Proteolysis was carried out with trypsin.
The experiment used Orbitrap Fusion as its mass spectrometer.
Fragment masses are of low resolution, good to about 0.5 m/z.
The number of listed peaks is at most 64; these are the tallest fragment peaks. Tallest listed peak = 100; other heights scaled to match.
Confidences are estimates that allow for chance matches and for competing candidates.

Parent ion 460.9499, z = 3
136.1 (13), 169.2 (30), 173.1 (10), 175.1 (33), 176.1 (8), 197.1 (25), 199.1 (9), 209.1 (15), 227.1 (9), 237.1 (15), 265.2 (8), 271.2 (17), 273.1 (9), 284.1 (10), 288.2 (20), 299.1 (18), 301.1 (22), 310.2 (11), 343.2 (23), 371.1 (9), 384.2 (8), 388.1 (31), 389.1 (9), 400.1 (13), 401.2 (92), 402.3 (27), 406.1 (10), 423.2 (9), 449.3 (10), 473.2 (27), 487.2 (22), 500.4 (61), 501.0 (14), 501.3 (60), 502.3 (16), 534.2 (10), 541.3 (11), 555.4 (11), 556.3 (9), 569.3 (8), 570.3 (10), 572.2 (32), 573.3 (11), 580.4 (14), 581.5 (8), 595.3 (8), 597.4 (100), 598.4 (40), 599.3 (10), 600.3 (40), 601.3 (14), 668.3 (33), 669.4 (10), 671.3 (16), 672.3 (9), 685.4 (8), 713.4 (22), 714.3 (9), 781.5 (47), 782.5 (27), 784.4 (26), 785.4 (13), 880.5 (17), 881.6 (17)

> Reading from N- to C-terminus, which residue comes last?
Arginine, written R.

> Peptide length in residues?
It contains 12 residues.

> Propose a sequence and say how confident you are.
LSYHVLAPVIIR
Confidence: 99%

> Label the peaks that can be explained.
136.1 (imm(Y)), 173.1 (a2), 175.1 (y1), 271.2 (y2-NH3), 288.2 (y2), 401.2 (y3), 402.3 (y3 isotope), 473.2 (a4), 500.4 (y4), 572.2 (a5), 580.4 (y5-NH3), 597.4 (y5), 598.4 (y5 isotope), 600.3 (b5), 601.3 (b5 isotope), 668.3 (y6), 669.4 (y6 isotope), 685.4 (a6), 713.4 (b6), 714.3 (b6 isotope), 781.5 (y7), 782.5 (y7 isotope), 784.4 (b7), 785.4 (b7 isotope), 880.5 (y8)

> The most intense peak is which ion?
Ion y5 is the peak at m/z 597.4: the last 5 residues (PVIIR), charge 1+.

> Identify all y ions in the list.
y1, y2, y3, y4, y5, y6, y7 and y8.

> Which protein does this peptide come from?
Putative CheA signal transduction histidine kinases (Tery_2347, Q112K7), residues 219 to 230.

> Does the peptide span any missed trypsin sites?
None present.